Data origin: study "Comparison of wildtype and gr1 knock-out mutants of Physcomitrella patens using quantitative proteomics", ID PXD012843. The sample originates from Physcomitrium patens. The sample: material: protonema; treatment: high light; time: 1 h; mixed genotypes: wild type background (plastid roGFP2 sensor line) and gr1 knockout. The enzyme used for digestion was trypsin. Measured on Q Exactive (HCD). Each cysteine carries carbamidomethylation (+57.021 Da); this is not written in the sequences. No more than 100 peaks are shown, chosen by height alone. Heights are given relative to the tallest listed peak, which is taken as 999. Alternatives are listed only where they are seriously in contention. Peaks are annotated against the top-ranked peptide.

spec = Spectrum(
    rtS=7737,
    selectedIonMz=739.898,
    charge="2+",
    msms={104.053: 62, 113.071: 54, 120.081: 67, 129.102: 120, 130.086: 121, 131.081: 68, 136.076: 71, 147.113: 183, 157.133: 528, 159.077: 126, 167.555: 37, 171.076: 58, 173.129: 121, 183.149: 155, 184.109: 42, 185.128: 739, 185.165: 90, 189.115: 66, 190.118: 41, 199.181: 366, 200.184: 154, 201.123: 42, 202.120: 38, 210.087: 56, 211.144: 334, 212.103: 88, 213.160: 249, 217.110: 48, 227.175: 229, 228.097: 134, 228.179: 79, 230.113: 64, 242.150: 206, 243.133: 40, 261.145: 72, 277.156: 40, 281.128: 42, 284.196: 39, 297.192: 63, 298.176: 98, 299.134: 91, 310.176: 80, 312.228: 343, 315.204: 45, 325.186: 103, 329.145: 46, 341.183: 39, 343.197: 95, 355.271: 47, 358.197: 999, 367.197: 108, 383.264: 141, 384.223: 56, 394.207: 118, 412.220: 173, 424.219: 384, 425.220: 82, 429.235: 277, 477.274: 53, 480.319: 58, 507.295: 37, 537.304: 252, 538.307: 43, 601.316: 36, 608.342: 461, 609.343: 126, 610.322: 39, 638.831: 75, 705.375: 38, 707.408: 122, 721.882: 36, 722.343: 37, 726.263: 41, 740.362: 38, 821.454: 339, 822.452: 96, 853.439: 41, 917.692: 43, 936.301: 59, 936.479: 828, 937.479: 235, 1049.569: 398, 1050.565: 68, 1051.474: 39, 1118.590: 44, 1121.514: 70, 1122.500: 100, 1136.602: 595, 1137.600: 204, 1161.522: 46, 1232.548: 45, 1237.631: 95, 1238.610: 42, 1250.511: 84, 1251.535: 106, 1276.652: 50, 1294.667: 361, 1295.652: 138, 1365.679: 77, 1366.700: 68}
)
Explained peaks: 147.11 y1+, 310.18 y2+, 367.20 y3+, 424.22 y4+, 537.30 y5+, 608.34 y6+, 707.41 y7+, 821.45 y8+, 936.48 y9+, 1049.57 y10+, 1136.60 y11+, 1237.63 y12+, 1294.67 y13+, 185.13 b2+, 242.15 b3+, 343.20 b4+, 129.10 y1-H2O+, 130.09 y1-NH3+, 1118.59 y11-H2O+, 610.32 y12-H2O++, 1276.65 y13-H2O+, 638.83 y13-H2O++, 325.19 b4-H2O+, 412.22 b5-H2O+, 853.44 b9-H2O+, 157.13 a2+, 315.20 a4+, 131.08 int GT-CO, 159.08 int GT, 173.13 int SI-CO, 201.12 int SI, 212.10 int AGT-H2O, 230.11 int AGT, 284.20 int VAL, 329.15 int DNV, 136.08 immonium Y, 425.22 y4+ 13C, 538.31 y5+ 13C, 609.34 y6+ 13C, 822.45 y8+ 13C, 937.48 y9+ 13C, 1050.57 y10+ 13C, 1137.60 y11+ 13C
Best match: LAGTSIDNVALGGYK (0.99)
Mods: none | Monoisotopic mass: 1477.7777 Da | Intensity explained: 57% | Backbone bonds with an ion: 13 of 14 | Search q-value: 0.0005 | Source protein: transketolase (LOC112282252, A0A2K1KHY8) | Residues: 612-626 | Specificity: one end was not made by the enzyme